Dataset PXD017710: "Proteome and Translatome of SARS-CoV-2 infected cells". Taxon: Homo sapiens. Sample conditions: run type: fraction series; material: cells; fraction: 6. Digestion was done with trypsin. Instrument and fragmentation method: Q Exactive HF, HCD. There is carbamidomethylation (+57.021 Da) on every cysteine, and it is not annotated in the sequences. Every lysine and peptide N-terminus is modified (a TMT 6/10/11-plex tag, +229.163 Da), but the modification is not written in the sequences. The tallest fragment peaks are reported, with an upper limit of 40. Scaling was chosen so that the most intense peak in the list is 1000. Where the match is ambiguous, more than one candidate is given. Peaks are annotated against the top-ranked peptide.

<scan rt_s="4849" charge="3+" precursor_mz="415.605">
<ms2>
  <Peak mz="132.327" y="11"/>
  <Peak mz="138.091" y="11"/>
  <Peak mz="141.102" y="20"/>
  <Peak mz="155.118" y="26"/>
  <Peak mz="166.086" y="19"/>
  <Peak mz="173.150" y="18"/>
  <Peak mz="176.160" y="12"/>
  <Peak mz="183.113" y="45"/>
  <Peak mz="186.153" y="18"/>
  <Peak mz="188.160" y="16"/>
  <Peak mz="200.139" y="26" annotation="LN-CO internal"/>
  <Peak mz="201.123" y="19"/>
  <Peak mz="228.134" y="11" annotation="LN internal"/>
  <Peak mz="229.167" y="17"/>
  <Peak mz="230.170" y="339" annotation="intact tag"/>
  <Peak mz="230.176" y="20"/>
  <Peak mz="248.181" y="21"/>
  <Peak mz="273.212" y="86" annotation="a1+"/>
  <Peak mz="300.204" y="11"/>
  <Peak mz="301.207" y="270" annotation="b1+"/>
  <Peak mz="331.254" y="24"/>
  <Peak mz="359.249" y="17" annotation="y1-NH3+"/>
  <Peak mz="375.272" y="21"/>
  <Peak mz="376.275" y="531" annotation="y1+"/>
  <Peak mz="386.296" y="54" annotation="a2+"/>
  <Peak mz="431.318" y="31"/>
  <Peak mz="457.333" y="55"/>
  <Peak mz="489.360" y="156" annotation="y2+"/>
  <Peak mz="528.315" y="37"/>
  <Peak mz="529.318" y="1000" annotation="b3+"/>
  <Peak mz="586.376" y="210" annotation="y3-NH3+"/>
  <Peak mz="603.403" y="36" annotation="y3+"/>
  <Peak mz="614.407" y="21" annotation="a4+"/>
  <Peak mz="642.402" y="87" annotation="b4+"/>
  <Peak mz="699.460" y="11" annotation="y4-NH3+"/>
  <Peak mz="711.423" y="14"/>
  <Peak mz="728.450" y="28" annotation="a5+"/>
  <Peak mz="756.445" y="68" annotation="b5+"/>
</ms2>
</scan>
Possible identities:
#1 ALDLNLK (0.90)
#2 ALDINIK (0.05)
These differ only by I and L, which have the same mass.
Modified residues: only the fixed ones; Elemental formula: C51[13C]8H103N11[15N]2O15; Calculated mass: 1243.7906 Da; Backbone bonds with an ion: 5 of 6; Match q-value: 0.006